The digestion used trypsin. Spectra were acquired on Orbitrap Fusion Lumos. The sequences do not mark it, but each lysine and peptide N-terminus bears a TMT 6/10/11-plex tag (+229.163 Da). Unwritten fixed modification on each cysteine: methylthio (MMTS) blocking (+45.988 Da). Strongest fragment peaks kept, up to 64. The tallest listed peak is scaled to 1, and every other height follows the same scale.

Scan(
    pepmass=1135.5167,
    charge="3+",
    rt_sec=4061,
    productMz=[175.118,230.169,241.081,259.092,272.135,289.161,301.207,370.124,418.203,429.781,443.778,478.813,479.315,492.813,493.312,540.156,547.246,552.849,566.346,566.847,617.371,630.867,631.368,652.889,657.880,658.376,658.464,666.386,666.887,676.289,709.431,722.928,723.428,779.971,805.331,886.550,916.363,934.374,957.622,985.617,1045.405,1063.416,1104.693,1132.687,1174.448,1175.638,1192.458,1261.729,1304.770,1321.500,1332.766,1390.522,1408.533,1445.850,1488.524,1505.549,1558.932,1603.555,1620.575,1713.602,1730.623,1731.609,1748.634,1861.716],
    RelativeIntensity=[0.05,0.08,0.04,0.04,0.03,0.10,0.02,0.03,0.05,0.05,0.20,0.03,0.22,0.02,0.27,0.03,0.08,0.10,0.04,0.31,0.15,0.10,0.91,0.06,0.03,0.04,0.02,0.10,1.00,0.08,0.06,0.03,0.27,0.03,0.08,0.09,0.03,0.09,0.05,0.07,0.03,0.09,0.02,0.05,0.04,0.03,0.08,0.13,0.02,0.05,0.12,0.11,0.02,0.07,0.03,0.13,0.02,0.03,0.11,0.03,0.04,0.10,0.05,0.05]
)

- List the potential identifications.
  AKGGNVFEALIQDDS[Phospho]EEEEEEEENR
Conf.: 0.99
Alternatives: n/a

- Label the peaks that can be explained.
  666.887  b9++
631.368  b8++
566.847  b7++
723.428  b10++
493.312  b6++
443.778  b5++
1505.549  y12-H3PO4
1261.729  b8
1332.766  b9
1390.522  y11-H3PO4
1620.575  y13-H3PO4
289.161  y2
1063.416  y8
886.550  b5
934.374  y7
676.289  y5
230.169  intact tag
547.246  y4
805.331  y6
1192.458  y9
985.617  b6
1445.850  b10
1132.687  b7
1748.634  y14-H3PO4
1321.500  y10
418.203  y3
1861.716  y15-H3PO4
175.118  y1
957.622  a6
259.092  int(EE)
1174.448  y9-H2O
241.081  int(EE-H2O)
658.376  b9-NH3++
779.971  b11++
1045.405  y8-H2O
272.135  y2-NH3
657.880  b9-H2O++
916.363  y7-H2O
1558.932  b11
301.207  b1
658.464  b2
1304.770  a9
1104.693  a7